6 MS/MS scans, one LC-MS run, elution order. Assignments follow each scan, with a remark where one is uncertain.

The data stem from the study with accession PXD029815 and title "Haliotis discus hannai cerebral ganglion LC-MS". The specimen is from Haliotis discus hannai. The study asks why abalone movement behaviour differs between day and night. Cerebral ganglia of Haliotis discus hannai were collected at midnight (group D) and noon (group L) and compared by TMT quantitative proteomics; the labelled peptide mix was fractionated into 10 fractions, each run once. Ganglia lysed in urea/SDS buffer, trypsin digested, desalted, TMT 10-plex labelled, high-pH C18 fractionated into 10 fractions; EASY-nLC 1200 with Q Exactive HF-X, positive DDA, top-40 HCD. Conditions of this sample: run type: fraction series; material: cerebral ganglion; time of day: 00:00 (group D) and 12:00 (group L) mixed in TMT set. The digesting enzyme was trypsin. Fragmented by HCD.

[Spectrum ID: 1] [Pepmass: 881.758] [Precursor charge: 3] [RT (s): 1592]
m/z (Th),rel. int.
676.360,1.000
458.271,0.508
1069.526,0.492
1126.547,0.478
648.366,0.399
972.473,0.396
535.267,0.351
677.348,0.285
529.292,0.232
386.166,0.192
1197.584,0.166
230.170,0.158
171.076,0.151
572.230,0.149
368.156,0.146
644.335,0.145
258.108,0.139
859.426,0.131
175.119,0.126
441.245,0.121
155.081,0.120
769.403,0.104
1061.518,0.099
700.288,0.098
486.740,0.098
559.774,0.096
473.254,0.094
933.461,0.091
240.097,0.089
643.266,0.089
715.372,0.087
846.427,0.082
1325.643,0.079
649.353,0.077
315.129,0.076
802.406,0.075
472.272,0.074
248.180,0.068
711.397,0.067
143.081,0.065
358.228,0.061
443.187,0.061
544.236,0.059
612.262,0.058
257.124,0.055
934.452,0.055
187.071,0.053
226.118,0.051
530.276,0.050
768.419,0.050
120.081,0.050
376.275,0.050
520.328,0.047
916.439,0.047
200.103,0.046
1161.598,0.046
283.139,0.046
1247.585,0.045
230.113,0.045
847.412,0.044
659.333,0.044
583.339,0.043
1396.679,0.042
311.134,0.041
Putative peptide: [+229.1629]-GANGFP[+15.9949]GSQGEAGAAGPP[+15.9949]GSAGEP[+15.9949]GLR
Conf.: leaning
Other possibilities: none
Measured neutral mass: 2642.252 Da
Assigned peaks: 175.12 -> y1, 458.27 -> y4, 644.34 -> y6, 715.37 -> y7, 802.41 -> y8, 859.43 -> y9, 972.47 -> y10, 486.74 -> y10++, 1069.53 -> y11, 535.27 -> y11++, 1126.55 -> y12, 1197.58 -> y13, 1325.64 -> y15, 1396.68 -> y16, 358.23 -> b2, 472.27 -> b3, 529.29 -> b4, 676.36 -> b5, 846.43 -> b7, 933.46 -> b8, 1061.52 -> b9, 1247.59 -> b11, 441.25 -> y4-NH3, 659.33 -> b5-NH3, 916.44 -> b8-NH3, 648.37 -> a5, 143.08 -> internal AA, 155.08 -> internal GP, 171.08 -> internal P[+15.9949]G, 187.07 -> internal GE, 200.10 -> internal AGA, 226.12 -> internal AGP, 240.10 -> internal P[+15.9949]GS-H2O, 257.12 -> internal GAAG, 258.11 -> internal P[+15.9949]GS, 315.13 -> internal QGE, 386.17 -> internal P[+15.9949]GSQ, 443.19 -> internal P[+15.9949]GSQG, 572.23 -> internal P[+15.9949]GSQGE, 120.08 -> imm F, 230.17 -> tag ion

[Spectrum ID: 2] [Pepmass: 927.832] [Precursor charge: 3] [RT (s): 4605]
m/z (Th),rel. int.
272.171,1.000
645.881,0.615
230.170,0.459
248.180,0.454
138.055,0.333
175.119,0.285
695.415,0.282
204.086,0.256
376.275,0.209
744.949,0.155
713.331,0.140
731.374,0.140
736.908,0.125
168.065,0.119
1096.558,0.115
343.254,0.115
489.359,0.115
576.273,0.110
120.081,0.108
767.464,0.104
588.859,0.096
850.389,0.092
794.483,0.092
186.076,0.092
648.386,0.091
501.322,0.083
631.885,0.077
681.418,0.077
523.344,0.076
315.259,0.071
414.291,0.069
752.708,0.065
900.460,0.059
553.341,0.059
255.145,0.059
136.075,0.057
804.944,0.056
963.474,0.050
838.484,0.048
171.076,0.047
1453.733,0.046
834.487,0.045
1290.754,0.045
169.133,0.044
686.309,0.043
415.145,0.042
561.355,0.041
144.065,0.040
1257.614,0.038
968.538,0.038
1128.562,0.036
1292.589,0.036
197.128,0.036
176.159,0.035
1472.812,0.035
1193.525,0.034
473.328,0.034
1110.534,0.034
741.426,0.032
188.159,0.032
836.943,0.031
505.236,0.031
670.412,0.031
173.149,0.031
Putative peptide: [+229.1629]-LK[+229.1629]GFGGSANVVVYAC[+57.0215]LPDSDPR picked at isotope +1
Conf.: fairly confident
Other possibilities: none
Theoretical neutral mass: 2779.4733 Da; Bonds covered: 10 of 21; Measured neutral mass: 2780.474 Da (M+1 peak)
Assigned peaks: 175.12 -> y1, 272.17 -> y2, 686.31 -> y6, 1193.53 -> y10, 1292.59 -> y11, 343.25 -> b1, 553.34 -> b7++, 588.86 -> b8++, 1290.75 -> b9, 645.88 -> b9++, 695.42 -> b10++, 744.95 -> b11++, 794.48 -> b12++, 255.15 -> y2-NH3, 315.26 -> a1, 415.15 -> internal PDSD, 120.08 -> imm F, 136.08 -> imm Y, 230.17 -> tag ion

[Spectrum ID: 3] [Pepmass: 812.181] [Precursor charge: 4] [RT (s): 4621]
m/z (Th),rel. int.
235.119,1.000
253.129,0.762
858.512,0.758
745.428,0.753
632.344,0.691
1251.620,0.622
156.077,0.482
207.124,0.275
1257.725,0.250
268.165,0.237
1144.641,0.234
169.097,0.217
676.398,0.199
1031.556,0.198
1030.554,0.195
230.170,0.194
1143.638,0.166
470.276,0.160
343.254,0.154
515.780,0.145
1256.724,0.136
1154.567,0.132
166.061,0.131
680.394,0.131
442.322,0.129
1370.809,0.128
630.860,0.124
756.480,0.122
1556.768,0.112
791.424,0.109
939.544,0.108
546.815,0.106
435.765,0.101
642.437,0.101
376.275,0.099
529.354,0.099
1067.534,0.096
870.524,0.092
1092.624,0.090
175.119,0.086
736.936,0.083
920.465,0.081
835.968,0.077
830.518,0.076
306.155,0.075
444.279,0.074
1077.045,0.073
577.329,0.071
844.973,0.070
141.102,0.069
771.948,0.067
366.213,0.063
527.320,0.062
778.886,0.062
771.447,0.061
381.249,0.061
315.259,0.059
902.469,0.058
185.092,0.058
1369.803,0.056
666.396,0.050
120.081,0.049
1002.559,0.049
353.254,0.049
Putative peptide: [+229.1629]-LSSDLIPHPAVISEPAHPSFEDVTTSLR picked at isotope +1
Conf.: confident
Other possibilities: none
Theoretical neutral mass: 3243.6978 Da; Bonds covered: 17 of 27; Measured neutral mass: 3244.695 Da (M+1 peak)
Assigned peaks: 175.12 -> y1, 577.33 -> y5, 676.40 -> y6, 791.42 -> y7, 920.47 -> y8, 1067.53 -> y9, 1154.57 -> y10, 1251.62 -> y11, 1556.77 -> y14, 778.89 -> y14++, 1077.05 -> y20++, 343.25 -> b1, 632.34 -> b4, 745.43 -> b5, 858.51 -> b6, 1092.62 -> b8, 546.82 -> b8++, 630.86 -> b10++, 680.39 -> b11++, 736.94 -> b12++, 844.97 -> b14++, 771.45 -> b13-H2O++, 835.97 -> b14-H2O++, 315.26 -> a1, 830.52 -> a6, 141.10 -> internal PA-CO, 169.10 -> internal PA, 185.09 -> internal PS, 207.12 -> internal PH-CO, 235.12 -> internal PH, 268.17 -> internal PAV, 306.16 -> internal HPA, 381.25 -> internal PAVI, 120.08 -> imm F, 230.17 -> tag ion, 771.95 -> b13-H2O++ isotope

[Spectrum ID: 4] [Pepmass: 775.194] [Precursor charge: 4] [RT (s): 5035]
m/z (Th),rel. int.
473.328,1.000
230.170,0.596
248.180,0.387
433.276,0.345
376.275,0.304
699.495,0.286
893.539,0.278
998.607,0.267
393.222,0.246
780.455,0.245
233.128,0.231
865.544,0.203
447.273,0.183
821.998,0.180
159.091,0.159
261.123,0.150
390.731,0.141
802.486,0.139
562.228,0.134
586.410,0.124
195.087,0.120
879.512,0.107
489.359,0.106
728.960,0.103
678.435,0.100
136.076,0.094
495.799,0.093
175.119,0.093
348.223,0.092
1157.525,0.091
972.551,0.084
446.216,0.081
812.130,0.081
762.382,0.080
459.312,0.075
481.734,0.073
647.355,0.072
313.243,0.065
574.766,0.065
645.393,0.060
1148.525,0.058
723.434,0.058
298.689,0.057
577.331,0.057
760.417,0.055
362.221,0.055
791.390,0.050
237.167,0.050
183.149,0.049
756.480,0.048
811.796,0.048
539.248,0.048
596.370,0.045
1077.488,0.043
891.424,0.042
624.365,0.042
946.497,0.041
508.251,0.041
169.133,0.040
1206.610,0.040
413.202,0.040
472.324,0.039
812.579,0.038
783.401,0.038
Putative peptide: [+229.1629]-HGSLVGIPYWDWTK[+229.1629]PVSELPK[+229.1629] picked at isotope +1
Conf.: confident
Other possibilities: none
Theoretical neutral mass: 3095.7417 Da; Bonds covered: 15 of 20; Measured neutral mass: 3096.747 Da (M+1 peak)
Assigned peaks: 376.28 -> y1, 473.33 -> y2, 237.17 -> y2++, 586.41 -> y3, 802.49 -> y5, 998.61 -> y7, 678.44 -> y8++, 728.96 -> y9++, 822.00 -> y10++, 879.51 -> y11++, 972.55 -> y12++, 624.37 -> b4, 723.43 -> b5, 362.22 -> b5++, 780.46 -> b6, 390.73 -> b6++, 893.54 -> b7, 447.27 -> b7++, 495.80 -> b8++, 577.33 -> b9++, 596.37 -> a4, 865.54 -> a7, 233.13 -> internal PY-CO, 261.12 -> internal PY, 413.20 -> internal PVSE, 459.31 -> internal TK[+229.1629], 562.23 -> internal PYWD, 645.39 -> internal WTK[+229.1629], 760.42 -> internal DWTK[+229.1629], 136.08 -> imm Y, 159.09 -> imm W, 230.17 -> tag ion

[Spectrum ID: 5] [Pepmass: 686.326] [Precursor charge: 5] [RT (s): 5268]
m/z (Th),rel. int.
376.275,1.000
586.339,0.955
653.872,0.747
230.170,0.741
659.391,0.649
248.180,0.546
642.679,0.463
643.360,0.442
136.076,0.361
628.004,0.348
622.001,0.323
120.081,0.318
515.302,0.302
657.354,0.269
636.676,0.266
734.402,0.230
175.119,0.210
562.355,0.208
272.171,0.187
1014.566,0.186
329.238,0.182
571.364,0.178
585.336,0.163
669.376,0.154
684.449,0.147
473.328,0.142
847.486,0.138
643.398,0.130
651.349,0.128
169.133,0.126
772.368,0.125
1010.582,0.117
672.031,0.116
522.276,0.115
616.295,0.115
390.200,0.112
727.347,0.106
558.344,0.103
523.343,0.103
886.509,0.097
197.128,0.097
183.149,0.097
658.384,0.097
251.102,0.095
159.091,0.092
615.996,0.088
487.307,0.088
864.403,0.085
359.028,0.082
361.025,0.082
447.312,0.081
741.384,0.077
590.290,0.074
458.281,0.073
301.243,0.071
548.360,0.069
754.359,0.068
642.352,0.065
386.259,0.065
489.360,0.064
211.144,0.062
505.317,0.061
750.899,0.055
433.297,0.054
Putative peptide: [+229.1629]-YEYSMSNLDYTAYDPIFFLHHSNVDR picked at isotope +1
Conf.: fairly confident
Other possibilities: none
Theoretical neutral mass: 3425.5866 Da; Bonds covered: 7 of 25; Measured neutral mass: 3426.594 Da (M+1 peak)
Assigned peaks: 175.12 -> y1, 590.29 -> y5, 727.35 -> y6, 864.40 -> y7, 741.38 -> y12++, 522.28 -> b2, 772.37 -> b4, 754.36 -> b4-H2O, 120.08 -> imm F, 136.08 -> imm Y, 230.17 -> tag ion

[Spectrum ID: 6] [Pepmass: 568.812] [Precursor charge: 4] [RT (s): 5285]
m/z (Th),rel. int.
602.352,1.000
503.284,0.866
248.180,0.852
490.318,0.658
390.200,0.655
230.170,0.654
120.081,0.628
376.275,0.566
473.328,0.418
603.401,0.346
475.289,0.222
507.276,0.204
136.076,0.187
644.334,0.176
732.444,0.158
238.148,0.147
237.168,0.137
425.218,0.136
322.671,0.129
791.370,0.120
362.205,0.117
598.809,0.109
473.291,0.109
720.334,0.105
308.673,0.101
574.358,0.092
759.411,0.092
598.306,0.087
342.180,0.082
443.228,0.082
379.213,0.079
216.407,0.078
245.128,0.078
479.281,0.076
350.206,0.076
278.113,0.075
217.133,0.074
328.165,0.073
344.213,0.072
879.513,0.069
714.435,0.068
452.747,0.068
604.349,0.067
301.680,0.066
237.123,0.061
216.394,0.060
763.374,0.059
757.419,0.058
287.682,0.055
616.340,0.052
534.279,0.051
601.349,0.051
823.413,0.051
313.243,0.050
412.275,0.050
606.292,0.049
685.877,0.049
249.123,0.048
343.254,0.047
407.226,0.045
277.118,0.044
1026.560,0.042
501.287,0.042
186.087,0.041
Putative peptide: [+229.1629]-C[+57.0215]IVPPFTYNAFELNK[+229.1629] picked at isotope +1
Conf.: confident
Other possibilities: none
Theoretical neutral mass: 2270.2175 Da; Bonds covered: 8 of 14; Measured neutral mass: 2271.219 Da (M+1 peak)
Assigned peaks: 376.28 -> y1, 490.32 -> y2, 603.40 -> y3, 732.44 -> y4, 879.51 -> y5, 390.20 -> b1, 503.28 -> b2, 602.35 -> b3, 473.29 -> y2-NH3, 714.44 -> y4-H2O, 1026.56 -> b7-H2O, 362.21 -> a1, 475.29 -> a2, 574.36 -> a3, 186.09 -> internal NA, 217.13 -> internal PF-CO, 245.13 -> internal PF, 249.12 -> internal FT, 277.12 -> internal FE, 278.11 -> internal YN, 342.18 -> internal PPF, 443.23 -> internal PPFT, 606.29 -> internal PPFTY, 720.33 -> internal PPFTYN, 120.08 -> imm F, 136.08 -> imm Y, 230.17 -> tag ion